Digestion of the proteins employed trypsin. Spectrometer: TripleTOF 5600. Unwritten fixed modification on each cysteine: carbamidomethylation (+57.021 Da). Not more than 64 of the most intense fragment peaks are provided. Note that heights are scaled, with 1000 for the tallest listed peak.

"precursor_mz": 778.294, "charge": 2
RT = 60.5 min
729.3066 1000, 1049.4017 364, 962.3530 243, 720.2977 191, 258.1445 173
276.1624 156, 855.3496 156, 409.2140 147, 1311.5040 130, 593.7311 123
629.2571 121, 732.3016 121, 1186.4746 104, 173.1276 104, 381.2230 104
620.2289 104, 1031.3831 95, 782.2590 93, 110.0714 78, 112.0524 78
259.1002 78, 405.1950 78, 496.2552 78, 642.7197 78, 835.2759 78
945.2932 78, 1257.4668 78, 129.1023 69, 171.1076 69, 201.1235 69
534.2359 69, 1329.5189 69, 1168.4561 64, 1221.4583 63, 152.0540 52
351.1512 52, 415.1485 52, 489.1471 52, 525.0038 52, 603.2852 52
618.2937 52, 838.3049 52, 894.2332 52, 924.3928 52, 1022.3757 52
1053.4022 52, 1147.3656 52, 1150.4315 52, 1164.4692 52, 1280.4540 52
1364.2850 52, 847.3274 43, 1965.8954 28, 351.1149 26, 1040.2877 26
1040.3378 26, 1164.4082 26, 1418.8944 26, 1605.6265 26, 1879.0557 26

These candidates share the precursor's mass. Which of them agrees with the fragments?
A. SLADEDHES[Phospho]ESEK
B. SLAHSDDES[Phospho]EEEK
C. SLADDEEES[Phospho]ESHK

B.

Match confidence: firm, 99%
Assignments:
110.0714  H immonium
129.1023  y1-H2O+
173.1276  a2+
201.1235  b2+
258.1445  y2-H2O+
381.2230  a4+
405.1950  y3+
409.2140  b4+
496.2552  b5+
534.2359  y4+
593.7311  y10-H3PO4++
629.2571  y11-H3PO4++
642.7197  y10++
729.3066  precursor-H3PO4++
732.3016  y6-H3PO4+
847.3274  y7-H3PO4+
855.3496  b8+
945.2932  y7+
962.3530  y8-H3PO4+
1049.4017  y9-H3PO4+
1053.4022  b10-H3PO4+
1147.3656  y9+
1257.4668  y11-H3PO4+
1280.4540  b11+
1311.5040  b12-H3PO4+